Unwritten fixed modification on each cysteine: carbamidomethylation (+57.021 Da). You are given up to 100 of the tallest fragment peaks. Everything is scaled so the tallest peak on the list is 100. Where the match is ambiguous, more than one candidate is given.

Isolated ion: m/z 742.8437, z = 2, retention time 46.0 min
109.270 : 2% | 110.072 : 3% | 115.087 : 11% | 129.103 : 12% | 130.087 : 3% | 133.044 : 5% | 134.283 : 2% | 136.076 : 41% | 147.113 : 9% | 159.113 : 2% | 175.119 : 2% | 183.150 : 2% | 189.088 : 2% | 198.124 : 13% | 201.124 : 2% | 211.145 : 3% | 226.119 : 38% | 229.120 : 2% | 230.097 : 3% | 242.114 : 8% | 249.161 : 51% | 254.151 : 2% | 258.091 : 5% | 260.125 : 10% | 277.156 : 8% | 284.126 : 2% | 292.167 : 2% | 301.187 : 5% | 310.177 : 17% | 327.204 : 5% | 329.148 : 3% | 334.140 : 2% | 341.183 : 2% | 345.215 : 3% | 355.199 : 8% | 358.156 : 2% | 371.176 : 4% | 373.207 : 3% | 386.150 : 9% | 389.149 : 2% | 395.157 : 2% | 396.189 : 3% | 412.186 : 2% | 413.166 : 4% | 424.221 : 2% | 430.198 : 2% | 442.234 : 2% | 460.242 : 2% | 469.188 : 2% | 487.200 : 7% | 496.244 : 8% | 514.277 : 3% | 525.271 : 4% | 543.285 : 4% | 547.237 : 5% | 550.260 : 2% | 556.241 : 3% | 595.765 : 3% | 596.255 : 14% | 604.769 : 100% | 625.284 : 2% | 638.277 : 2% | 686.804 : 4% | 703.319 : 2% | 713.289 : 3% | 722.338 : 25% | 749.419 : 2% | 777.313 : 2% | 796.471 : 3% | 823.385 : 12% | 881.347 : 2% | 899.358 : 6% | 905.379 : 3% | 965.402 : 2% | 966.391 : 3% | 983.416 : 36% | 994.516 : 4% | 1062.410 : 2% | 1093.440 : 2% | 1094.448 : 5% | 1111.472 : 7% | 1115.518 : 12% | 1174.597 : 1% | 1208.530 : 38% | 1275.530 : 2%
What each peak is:
147.113 → y1 +K
310.177 → y2 +Y
496.244 → y4 +GE
625.284 → y5 +E
722.338 → y6 +P
823.385 → y7 +T
983.416 → y8 +C
1111.472 → y9 +Q
556.241 → y9^2
1208.530 → y10 +P
604.769 → y10^2
277.156 → b2 +YI
129.103 → y1-18
130.087 → y1-17
292.167 → y2-18
965.402 → y8-18
966.391 → y8-17
1094.448 → y9-17
547.237 → y9-18^2
595.765 → y10-18^2
596.255 → y10-17^2
249.161 → a2
183.150 → int. IP-28
198.124 → int. PQ-28
211.145 → int. IP
226.119 → int. PQ
284.126 → int. PEG
386.150 → int. PQC
413.166 → int. PEGE
487.200 → int. PQCT
133.044 → imm(C(cam))
136.076 → imm(Y)
Proposed peptide: YIPQCTPEGEYK
Assignment confidence: 99%
Next best: none
Mods: only the fixed ones
Elemental formula: C66H97N15O22S
Calculated monoisotopic mass: 1483.6653 Da
Cleavages seen: 9 of 11
From protein: Thyroglobulin type-1 domain-containing protein (NEMVEDRAFT_v1g111823, A7SB04)
Protein's organism: Nematostella vectensis
Order not shown by the fragments: Y1-I2, G9-E10

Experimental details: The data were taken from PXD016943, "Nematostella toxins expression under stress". The biological source of the sample is Nematostella vectensis. Experimental condition: material: whole polyps (3 females pooled); strain: North Carolina population; treatment: control (20 °C, normal conditions). The proteins had been digested by trypsin. Which instrument and fragmentation? Q Exactive and HCD.